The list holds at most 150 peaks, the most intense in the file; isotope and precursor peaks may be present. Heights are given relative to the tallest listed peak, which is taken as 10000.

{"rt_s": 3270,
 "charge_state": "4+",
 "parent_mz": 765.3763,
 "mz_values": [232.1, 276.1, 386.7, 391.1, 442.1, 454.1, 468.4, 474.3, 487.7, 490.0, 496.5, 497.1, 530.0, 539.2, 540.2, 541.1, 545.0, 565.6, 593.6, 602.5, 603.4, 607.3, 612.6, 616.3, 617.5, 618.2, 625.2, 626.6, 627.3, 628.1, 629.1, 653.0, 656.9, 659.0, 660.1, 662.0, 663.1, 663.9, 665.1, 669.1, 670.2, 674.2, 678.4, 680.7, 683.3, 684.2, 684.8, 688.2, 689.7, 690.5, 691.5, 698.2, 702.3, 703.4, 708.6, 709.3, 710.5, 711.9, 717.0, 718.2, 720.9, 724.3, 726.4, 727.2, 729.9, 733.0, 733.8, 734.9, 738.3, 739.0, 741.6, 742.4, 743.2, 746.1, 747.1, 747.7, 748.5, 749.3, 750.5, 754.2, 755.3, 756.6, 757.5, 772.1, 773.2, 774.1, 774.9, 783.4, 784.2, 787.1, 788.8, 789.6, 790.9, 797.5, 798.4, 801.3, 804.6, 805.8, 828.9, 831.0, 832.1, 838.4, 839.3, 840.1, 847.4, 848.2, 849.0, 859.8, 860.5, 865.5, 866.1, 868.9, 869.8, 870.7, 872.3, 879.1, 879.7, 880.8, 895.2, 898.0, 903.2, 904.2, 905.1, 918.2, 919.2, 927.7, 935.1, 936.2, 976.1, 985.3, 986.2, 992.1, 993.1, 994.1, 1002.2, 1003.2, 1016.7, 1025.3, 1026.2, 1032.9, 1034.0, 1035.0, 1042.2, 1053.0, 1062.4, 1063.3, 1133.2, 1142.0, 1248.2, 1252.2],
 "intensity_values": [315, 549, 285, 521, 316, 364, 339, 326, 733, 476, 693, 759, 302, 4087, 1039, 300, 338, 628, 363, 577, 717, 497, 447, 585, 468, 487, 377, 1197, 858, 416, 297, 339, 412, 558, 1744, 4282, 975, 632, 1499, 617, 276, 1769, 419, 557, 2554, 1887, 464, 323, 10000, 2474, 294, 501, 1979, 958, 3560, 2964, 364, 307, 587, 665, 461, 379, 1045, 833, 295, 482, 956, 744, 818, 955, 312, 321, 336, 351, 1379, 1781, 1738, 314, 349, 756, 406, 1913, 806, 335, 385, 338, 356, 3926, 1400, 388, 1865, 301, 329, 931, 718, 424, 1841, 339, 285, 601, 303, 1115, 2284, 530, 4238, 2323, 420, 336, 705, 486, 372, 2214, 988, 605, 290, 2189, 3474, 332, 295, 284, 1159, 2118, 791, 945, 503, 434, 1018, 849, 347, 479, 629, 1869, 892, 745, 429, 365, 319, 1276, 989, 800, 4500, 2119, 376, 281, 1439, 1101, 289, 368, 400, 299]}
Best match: M[Oxidation]HLSATDYGPYLQNEPSPLHTTTLVEK [0.90]
PTMs: oxidation on M1 | Precursor error: +0.2 ppm | Neutral mass: 3057.476 Da | Order taken from the database: M1-Y8, P10-Y11, P16-T21, T22-V25, E26-K27
Annotated peaks:
  276.1 y2
  662.0 y12^2+
  683.3 b12^2+
  689.7 y18^3+
  690.5 y6
  691.5 y6 iso1
  726.4 y13^2+
  738.3 b13-H2O^2+
  747.7 b13^2+
  783.4 y14^2+
  804.6 b14^2+
  847.4 y15^2+
  868.9 b15^2+
  904.2 y16^2+
  1034.0 y18^2+
  1062.4 y19^2+

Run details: The sample was digested using trypsin. Fragment ions were generated by CID. MS2 resolution: low (0.5 m/z tolerance).